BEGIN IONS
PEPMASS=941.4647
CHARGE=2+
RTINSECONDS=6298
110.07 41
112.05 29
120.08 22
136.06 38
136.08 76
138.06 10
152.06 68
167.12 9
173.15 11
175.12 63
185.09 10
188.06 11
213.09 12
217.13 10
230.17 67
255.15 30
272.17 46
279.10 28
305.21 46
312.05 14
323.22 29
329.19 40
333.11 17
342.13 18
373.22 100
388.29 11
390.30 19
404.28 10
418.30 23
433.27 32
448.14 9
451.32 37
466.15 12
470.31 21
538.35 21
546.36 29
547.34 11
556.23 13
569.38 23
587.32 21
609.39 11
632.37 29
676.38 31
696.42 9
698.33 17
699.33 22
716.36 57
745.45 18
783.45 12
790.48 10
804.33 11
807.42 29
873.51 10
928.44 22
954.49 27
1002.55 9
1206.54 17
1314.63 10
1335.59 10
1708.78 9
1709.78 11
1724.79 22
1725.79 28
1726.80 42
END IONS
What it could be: {"(+304.21)-LEEMFPDEVDTPR": "very strong, 99%"}
Chemical formula: C76[13C]7H129N17[15N]2O28S | Calculated monoisotopic mass: 1880.9151 Da | From protein: Pre-rRNA-processing protein TSR1 homolog (TSR1, Q2NL82) | Protein positions: 480-492 | Organism: Homo sapiens | Order not fixed by the main ion series: P6-D7, V9-D10
Matched peaks: 120.08 -> imm. F, 175.12 -> y1, 255.15 -> y2-NH3, 272.17 -> y2, 305.21 -> intact tag, 342.13 -> internal-PDE, 373.22 -> y3, 390.30 -> a1, 418.30 -> b1, 547.34 -> b2, 556.23 -> internal-PDEVD, 587.32 -> y5, 676.38 -> b3, 699.33 -> y6-NH3, 716.36 -> y6, 807.42 -> b4, 928.44 -> y8, 954.49 -> b5, 1206.54 -> y10, 1335.59 -> y11

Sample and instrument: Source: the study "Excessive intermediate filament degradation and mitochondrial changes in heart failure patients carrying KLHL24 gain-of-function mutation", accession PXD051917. Origin (species): Homo sapiens. Digestion of the proteins employed trypsin. Fragmentation: HCD; instrument: Orbitrap Exploris 480.